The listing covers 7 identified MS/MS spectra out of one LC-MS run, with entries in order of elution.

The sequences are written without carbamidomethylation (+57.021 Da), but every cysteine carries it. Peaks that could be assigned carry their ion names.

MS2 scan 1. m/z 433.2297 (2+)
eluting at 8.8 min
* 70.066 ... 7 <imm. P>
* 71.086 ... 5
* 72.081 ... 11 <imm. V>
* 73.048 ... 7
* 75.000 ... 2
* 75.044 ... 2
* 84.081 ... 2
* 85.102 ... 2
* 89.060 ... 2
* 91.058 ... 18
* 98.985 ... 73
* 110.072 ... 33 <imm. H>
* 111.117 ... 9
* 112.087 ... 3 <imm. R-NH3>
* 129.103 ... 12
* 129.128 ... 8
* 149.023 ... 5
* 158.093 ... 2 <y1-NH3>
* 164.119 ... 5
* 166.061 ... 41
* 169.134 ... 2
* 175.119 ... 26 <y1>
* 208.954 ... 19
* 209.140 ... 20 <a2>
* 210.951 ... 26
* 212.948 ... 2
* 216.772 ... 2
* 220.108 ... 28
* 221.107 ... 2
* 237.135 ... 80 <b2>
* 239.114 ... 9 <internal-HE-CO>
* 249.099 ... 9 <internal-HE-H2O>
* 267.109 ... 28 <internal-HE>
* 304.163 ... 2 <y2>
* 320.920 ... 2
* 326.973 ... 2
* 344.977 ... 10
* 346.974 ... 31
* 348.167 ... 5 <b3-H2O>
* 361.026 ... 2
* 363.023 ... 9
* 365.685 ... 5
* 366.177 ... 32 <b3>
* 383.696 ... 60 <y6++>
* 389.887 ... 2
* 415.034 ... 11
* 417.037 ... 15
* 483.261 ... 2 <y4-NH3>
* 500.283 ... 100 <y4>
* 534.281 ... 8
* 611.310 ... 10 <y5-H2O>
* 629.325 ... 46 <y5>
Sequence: VHEPVER
Match confidence: confident
Precursor mass error: -0.6 ppm
Cleavages seen: 5 of 6

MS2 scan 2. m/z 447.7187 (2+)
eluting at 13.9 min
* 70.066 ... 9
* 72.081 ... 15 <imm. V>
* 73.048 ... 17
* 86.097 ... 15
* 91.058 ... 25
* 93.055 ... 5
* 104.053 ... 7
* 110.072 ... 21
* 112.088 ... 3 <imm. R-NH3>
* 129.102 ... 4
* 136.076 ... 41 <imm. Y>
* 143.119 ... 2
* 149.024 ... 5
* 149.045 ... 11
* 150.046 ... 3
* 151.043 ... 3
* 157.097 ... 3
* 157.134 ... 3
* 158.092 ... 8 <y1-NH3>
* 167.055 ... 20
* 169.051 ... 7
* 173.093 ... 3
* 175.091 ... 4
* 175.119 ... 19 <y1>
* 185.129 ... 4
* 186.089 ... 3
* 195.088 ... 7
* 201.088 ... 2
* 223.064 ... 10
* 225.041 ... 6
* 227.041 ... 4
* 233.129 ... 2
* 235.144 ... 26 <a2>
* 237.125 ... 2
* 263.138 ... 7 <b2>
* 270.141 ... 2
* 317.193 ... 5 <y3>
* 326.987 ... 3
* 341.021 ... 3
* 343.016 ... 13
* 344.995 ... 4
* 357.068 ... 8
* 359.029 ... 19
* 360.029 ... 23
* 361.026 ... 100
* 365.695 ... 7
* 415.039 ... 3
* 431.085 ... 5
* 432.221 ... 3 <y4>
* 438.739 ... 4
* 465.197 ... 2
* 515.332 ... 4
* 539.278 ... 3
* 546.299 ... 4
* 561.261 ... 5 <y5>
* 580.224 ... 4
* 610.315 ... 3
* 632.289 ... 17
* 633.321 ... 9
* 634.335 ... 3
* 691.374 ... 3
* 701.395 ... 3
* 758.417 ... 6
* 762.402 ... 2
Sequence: VYAEDAAR
Match confidence: confident
Precursor mass error: -1.6 ppm
Cleavages seen: 5 of 7

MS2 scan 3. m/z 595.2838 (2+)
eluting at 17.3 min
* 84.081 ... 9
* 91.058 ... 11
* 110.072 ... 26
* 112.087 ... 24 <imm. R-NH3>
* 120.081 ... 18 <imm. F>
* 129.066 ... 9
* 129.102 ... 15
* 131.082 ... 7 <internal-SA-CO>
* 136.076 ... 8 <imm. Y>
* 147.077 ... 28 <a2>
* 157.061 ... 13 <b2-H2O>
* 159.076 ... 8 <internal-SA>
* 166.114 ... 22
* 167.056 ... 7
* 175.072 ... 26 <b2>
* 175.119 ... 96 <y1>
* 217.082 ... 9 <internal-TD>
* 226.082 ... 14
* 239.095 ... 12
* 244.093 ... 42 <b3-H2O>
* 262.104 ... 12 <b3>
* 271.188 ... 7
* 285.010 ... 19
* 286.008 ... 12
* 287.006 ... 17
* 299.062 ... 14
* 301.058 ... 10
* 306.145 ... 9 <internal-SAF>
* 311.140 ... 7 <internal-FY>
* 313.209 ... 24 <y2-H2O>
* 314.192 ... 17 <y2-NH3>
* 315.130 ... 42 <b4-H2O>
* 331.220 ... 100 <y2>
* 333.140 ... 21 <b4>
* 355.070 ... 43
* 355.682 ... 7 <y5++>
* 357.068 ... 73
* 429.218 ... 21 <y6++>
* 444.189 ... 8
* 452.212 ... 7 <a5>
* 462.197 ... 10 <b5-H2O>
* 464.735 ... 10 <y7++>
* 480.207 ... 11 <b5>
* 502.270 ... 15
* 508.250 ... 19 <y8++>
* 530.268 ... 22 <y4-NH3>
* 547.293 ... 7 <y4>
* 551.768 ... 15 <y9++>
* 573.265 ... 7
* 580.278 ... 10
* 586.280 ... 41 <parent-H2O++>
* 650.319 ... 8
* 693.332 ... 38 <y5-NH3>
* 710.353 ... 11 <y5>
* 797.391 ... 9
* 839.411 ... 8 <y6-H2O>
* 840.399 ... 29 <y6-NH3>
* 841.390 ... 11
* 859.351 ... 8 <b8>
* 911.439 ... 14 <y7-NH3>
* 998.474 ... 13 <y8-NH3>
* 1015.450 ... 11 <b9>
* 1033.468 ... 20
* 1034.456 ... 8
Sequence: SSSAFYTDRR
Match confidence: confident
Precursor mass error: +0.6 ppm
Cleavages seen: 8 of 9

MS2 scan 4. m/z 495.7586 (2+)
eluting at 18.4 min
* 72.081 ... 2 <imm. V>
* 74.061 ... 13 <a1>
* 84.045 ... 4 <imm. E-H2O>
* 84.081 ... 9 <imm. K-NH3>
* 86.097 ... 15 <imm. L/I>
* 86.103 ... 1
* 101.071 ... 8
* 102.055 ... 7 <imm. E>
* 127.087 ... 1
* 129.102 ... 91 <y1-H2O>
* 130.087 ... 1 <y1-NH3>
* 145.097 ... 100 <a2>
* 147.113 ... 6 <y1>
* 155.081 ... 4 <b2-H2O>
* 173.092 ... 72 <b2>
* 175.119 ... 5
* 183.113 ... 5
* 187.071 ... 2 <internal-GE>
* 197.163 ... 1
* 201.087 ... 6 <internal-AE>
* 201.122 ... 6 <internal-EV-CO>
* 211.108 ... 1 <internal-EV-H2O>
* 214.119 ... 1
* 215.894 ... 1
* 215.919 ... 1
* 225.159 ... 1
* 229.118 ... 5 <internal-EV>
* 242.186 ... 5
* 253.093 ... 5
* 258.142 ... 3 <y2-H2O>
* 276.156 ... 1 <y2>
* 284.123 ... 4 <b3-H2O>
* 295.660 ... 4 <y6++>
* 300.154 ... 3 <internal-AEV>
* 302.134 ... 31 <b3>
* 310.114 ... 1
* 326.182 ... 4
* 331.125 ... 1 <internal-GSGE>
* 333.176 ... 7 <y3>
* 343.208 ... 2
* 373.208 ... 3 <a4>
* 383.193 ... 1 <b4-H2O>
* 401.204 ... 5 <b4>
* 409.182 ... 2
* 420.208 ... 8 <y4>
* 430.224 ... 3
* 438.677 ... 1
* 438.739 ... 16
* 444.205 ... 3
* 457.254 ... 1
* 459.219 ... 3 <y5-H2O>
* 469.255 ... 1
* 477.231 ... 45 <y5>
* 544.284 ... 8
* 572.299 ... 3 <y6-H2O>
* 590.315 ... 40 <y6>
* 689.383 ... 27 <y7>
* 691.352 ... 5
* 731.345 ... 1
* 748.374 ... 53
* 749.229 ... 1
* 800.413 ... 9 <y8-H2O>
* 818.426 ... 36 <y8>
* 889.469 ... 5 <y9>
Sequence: TAEVLGSGEK
Match confidence: confident
Precursor mass error: -0.3 ppm
Cleavages seen: 9 of 9
Probable co-eluting peptide: LKGFSNPAR (2+, m/z 495.28): 175.119 y1, 242.186 b2, 343.208 y3, 457.254 y4, 544.284 y5, 691.352 y6, 748.374 y7

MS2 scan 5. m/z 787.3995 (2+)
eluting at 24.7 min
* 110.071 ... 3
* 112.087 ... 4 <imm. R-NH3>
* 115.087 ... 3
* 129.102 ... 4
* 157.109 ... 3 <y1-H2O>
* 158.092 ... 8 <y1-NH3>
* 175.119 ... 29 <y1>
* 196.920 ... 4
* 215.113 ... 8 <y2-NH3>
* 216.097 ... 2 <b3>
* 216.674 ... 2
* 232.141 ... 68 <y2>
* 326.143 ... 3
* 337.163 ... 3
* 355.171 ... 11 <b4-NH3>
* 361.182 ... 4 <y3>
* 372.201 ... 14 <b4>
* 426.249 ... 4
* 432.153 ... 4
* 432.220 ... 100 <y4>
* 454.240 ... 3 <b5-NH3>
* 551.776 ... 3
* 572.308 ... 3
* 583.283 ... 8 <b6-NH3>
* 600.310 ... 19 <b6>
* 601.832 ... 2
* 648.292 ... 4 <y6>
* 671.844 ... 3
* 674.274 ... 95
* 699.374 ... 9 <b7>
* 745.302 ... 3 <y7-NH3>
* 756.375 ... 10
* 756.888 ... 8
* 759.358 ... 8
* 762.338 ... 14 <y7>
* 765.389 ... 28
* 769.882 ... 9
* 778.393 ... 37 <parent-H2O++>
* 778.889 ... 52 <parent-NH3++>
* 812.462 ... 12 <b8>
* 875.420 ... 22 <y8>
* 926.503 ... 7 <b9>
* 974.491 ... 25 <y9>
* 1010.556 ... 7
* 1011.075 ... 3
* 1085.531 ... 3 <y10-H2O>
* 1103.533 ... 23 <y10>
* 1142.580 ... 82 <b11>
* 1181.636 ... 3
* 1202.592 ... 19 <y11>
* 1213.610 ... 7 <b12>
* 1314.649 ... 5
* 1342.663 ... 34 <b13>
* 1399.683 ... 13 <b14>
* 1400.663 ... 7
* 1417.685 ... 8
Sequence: GGTRVEVLNTDAEGR
Match confidence: confident
Precursor mass error: -0.7 ppm
Cleavages seen: 11 of 14

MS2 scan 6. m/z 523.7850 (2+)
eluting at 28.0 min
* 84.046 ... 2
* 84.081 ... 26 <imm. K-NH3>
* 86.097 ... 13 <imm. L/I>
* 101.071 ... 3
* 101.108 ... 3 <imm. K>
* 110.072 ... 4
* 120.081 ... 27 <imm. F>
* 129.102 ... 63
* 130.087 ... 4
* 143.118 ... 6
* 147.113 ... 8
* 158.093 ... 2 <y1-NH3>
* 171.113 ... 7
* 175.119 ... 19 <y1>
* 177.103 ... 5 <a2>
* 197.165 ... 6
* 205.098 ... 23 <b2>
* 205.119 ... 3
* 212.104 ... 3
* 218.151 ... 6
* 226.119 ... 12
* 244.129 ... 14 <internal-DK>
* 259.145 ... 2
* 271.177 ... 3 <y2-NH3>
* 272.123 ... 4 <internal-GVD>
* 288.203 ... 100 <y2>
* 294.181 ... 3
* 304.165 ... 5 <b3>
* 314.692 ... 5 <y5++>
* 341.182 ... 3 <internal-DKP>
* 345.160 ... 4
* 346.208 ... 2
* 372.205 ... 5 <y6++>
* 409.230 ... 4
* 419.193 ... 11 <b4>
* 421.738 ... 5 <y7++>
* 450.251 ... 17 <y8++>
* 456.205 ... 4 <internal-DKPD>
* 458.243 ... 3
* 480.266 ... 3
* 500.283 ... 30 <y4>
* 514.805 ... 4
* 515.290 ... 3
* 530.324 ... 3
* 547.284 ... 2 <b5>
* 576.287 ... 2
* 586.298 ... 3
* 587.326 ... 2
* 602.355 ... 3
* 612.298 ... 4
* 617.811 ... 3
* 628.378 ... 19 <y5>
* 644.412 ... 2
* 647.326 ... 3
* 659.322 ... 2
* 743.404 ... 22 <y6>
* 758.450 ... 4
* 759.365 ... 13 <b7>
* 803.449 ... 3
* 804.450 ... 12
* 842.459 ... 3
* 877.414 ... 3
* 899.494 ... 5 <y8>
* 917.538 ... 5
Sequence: FGVDKPDLR
Match confidence: confident
Precursor mass error: -0.2 ppm
Cleavages seen: 7 of 8

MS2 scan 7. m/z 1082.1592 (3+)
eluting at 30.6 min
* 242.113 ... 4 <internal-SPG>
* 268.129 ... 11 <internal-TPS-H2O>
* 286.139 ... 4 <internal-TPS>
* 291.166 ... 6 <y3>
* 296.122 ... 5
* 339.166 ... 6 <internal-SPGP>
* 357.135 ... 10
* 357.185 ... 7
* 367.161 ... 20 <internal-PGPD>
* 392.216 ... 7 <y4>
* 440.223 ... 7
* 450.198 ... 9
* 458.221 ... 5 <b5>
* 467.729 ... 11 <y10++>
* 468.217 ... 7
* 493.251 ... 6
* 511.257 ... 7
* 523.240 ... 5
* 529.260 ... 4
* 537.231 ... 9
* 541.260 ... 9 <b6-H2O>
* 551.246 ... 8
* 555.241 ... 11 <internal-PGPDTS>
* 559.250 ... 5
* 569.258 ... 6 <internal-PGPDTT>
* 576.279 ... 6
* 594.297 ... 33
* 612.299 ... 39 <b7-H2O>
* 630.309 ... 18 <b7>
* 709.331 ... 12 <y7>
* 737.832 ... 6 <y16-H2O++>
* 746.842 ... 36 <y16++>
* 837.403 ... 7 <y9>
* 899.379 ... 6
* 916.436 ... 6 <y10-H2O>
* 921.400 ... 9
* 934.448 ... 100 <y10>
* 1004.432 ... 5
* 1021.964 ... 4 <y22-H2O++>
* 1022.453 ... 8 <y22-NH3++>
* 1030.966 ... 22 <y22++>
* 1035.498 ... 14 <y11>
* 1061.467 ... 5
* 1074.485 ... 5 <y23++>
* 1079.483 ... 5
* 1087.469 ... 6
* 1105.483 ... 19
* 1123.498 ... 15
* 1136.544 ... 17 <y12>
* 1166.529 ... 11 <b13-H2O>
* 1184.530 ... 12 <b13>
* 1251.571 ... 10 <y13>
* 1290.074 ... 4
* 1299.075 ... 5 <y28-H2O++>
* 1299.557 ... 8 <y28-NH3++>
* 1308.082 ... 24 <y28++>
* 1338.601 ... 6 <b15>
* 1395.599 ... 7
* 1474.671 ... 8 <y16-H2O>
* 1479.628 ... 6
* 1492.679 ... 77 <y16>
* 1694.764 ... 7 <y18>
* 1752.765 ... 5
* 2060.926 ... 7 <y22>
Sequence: TATPSTAPGPDTSPGPDTTPGSDTTPGADTTTGSK
Match confidence: probable
Precursor mass error: +0.6 ppm
Cleavages seen: 15 of 34

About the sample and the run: The sample comes from Frankia alni ACN14a. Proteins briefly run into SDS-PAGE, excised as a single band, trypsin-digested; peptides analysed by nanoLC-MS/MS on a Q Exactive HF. The sample: strain: ACN14a. Digestion of the proteins employed trypsin.